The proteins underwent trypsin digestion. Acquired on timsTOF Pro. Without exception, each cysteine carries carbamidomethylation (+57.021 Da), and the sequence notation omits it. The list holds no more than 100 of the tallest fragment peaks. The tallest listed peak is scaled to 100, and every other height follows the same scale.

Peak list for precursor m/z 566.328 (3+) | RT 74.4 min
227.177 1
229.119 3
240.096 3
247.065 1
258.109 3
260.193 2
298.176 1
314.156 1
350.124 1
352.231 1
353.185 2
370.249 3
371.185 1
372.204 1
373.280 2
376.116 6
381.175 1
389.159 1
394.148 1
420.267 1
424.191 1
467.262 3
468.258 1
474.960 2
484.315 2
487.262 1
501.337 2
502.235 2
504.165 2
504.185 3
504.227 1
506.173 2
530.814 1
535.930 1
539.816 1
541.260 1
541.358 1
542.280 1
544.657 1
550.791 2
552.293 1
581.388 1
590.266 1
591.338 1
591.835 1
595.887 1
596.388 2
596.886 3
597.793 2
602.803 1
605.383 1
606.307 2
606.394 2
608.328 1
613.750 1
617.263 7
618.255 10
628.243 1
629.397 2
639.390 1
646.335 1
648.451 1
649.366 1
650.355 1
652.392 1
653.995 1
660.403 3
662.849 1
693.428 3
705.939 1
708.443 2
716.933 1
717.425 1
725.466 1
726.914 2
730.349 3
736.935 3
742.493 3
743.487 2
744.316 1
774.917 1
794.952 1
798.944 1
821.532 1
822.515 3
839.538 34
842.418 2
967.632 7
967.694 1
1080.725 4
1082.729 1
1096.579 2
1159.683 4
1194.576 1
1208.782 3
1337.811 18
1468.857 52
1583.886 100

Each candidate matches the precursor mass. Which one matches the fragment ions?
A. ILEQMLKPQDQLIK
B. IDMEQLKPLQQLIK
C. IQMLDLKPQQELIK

B, IDMEQLKPLQQLIK. Matched fragment ions of the b and y series: 6 for A, 18 for B and 4 for C.

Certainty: 99%
Fragment ions: 260.193 = y2, 373.280 = y3, 501.337 = y4, 629.397 = y5, 742.493 = y6, 839.538 = y7, 420.267 = y7++, 967.632 = y8, 484.315 = y8++, 1080.725 = y9, 1208.782 = y10, 1337.811 = y11, 1468.857 = y12, 1583.886 = y13, 229.119 = b2, 617.263 = b5, 730.349 = b6, 662.849 = b11++, 725.466 = y6-NH3, 822.515 = y7-NH3, 596.388 = y10-NH3++, 660.403 = y11-H2O++, 227.177 = int LI, 240.096 = int EQ-H2O, 258.109 = int EQ, 376.116 = int DME, 467.262 = int PLQQ, 502.235 = int MEQL, 693.428 = int PLQQLI, 596.886 = y10-NH3++ 13C